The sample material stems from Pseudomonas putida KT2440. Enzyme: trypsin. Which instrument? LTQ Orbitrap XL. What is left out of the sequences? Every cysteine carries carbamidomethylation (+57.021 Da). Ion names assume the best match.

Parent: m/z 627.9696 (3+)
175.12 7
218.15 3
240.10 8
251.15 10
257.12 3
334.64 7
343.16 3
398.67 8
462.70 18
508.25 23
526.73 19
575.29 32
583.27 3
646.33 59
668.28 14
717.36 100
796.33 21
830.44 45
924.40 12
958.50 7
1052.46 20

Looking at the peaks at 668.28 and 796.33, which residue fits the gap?
A difference of 128.05 is observed; it matches glutamine (Q), residue mass 128.06.

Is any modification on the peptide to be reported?
No.

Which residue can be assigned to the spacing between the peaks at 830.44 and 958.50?
Delta = 128.06; match: glutamine (Q) (residue mass 128.06).

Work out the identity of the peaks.
175.12: y1; 575.29: y5; 646.33: y6; 717.36: y7; 830.44: y8; 958.50: y9; 251.15: b2; 508.25: b4; 668.28: b5; 334.64: b5++; 796.33: b6; 398.67: b6++; 924.40: b7; 462.70: b7++; 1052.46: b8; 526.73: b8++; 583.27: b9++; 257.12: internal QQ

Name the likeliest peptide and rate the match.
1. HLEQCQQQLAASNQAR, 99%